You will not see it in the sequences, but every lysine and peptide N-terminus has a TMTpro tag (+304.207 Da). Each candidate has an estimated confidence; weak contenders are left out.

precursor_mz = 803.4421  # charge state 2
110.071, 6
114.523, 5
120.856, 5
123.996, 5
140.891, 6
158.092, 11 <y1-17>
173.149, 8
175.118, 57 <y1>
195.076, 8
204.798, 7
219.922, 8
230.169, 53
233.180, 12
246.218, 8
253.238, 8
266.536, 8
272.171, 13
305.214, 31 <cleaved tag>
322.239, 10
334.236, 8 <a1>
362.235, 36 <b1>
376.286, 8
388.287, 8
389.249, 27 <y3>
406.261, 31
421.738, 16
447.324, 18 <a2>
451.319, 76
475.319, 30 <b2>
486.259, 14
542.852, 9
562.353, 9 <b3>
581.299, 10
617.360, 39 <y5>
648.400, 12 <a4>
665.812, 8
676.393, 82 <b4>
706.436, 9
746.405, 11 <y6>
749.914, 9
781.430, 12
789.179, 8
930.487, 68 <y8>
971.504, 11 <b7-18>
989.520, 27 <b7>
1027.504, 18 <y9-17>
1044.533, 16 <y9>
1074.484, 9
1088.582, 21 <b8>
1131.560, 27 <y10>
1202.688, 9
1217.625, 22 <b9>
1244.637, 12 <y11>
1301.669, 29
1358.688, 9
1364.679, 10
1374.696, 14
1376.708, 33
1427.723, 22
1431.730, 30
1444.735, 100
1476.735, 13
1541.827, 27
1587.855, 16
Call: GLSNPSEVETLR 99%
Elemental formula: C62[13C]7H117N17[15N]2O24; Calculated mass: 1604.8694 Da; Error: +0.1 ppm; Matched intensity: 46%; Backbone bonds with an ion: 9 of 11; Neutral mass: 1604.870 Da

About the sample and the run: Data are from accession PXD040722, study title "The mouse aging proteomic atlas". Organism(s): Mus musculus. Recorded for this sample: strain: C57BL/6J; genotype: wild type; mixed in run: ages 6, 15, 24 and 30 months. The proteins were cleaved with trypsin. Recorded on Orbitrap Fusion Lumos.